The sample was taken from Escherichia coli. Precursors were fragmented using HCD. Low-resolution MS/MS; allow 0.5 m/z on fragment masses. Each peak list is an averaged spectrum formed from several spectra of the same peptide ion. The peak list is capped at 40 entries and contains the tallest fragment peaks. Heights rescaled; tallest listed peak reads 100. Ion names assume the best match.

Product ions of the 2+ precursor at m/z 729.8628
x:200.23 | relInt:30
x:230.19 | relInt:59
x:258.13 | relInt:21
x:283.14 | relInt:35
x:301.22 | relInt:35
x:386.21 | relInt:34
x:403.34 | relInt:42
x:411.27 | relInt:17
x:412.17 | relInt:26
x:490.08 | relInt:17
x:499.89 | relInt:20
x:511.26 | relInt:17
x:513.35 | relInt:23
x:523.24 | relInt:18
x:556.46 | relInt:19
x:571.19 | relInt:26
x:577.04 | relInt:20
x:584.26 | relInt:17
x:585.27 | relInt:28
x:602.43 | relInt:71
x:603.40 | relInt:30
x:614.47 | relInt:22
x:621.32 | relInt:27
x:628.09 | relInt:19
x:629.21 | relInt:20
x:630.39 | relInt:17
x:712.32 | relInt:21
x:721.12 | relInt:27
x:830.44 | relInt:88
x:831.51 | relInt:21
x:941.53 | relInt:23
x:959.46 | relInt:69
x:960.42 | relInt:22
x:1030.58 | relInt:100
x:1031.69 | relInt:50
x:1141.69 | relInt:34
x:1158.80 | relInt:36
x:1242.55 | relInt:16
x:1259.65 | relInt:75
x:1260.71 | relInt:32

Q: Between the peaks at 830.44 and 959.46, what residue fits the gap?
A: Between the peaks lies a gap of 129.02, matching glutamate (E), for which the residue mass is 129.04.

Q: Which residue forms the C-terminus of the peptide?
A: Residue: lysine (K).

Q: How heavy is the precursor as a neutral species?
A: First m/z − 1.00728, then × 2: 1457.711 Da.

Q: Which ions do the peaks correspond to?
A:
ion	m/z
b2	200.23
y2-NH3	258.13
b3-H2O	283.14
b3	301.22
y3	403.34
b4-H2O	411.27
b4-NH3	412.17
y4-H2O	513.35
y5-NH3	585.27
y5	602.43
y5 isotope	603.40
y11-H2O++	621.32
b6	629.21
p-H2O++	721.12
y7	830.44
y7 isotope	831.51
y8-H2O	941.53
y8	959.46
y8 isotope	960.42
y9	1030.58
y9 isotope	1031.69
y10	1158.80
y11	1259.65
y11 isotope	1260.71

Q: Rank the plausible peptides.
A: AQTQAEVEAQQQK (very strong)

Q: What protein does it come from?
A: Type I restriction enzyme EcoKI endonuclease subunit (hsdR, P08956), residues 162 to 174.